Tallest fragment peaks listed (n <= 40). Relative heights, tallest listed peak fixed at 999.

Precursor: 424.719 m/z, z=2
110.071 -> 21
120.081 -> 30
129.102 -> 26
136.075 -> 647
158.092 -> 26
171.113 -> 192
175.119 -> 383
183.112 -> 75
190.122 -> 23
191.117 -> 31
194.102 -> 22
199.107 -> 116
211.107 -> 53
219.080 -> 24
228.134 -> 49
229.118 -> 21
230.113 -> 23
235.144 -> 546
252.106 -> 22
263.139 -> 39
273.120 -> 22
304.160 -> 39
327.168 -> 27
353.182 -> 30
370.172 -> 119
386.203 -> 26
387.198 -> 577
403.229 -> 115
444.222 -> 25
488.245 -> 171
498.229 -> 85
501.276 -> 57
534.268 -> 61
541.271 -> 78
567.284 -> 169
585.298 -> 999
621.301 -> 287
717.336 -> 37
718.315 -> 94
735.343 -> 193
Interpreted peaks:
| m/z | ion |
|---|---|
| 175.12 | y1 |
| 304.16 | y2 |
| 403.23 | y3 |
| 534.27 | y4 |
| 621.30 | y5 |
| 735.34 | y6 |
| 228.13 | b2 |
| 158.09 | y1-NH3 |
| 386.20 | y3-NH3 |
| 717.34 | y6-H2O |
| 718.32 | y6-NH3 |
| 211.11 | b2-NH3 |
Proposed peptide: LNSMVER (0.99)
Formula: C34H61N11O12S
Calculated mass: 847.4222 Da
Matched intensity: 24%
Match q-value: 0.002
Order not shown by the fragments: none

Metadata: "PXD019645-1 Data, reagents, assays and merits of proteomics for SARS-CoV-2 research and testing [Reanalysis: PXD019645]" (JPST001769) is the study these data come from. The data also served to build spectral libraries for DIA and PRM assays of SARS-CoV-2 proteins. Cleaved with trypsin. Which instrument? Orbitrap Fusion Lumos.